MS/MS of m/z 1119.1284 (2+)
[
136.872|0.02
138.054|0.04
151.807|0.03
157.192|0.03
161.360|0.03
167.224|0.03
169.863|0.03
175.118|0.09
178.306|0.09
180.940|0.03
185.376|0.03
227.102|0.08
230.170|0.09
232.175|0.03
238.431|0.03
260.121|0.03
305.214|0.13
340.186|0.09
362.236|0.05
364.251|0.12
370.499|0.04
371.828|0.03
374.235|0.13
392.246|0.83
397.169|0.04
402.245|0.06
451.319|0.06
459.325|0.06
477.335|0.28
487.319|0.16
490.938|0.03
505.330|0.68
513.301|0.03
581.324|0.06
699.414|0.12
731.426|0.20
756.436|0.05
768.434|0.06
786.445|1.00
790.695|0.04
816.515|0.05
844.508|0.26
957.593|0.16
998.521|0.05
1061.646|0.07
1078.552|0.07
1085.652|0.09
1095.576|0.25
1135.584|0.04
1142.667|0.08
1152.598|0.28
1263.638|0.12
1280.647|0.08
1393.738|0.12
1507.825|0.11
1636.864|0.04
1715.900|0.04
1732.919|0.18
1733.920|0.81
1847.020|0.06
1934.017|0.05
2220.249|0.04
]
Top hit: [+304.2071]-SIPELLQGPPDSPSLGVAR
Match confidence: almost certain, 99%
PTMs: a TMTpro tag on the N-terminus
Backbone bonds with an ion: 12 of 18
Taxon: Mus musculus
Precursor neutral mass: 2236.242 Da
Residues the ladder does not order: P3-E4, P10-D11, P13-L15, G16-A18
Assignments: {"y_1": 175.118, "int(PE)": 227.102, "tag ion": 305.214, "int(IPE)": 340.186, "a_1": 364.251, "b_1": 392.246, "int(PPDS)": 397.169, "y_4": 402.245, "a_2": 477.335, "b_2-H2O": 487.319, "b_2": 505.330, "int(PELLQ)": 581.324, "y_7": 699.414, "b_4": 731.426, "y_8-H2O": 768.434, "y_8": 786.445, "a_5": 816.515, "b_5": 844.508, "b_6": 957.593, "y_10": 998.521, "y_11-NH3": 1078.552, "b_7": 1085.652, "y_11": 1095.576, "b_8": 1142.667, "y_12": 1152.598, "y_13-NH3": 1263.638, "y_13": 1280.647, "y_14": 1393.738, "y_17-NH3": 1715.900, "y_17": 1732.919}

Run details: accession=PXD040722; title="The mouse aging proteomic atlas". Sample: Mus musculus. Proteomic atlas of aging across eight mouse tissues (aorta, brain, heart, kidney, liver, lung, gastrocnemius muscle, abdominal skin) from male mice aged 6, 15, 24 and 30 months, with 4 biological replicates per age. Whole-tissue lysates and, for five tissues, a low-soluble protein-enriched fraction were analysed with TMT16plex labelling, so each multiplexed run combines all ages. The sample: strain: C57BL/6J; genotype: wild type; mixed in run: ages 6, 15, 24 and 30 months. Proteins were subjected to digestion with trypsin. Analysis was carried out on Orbitrap Fusion Lumos.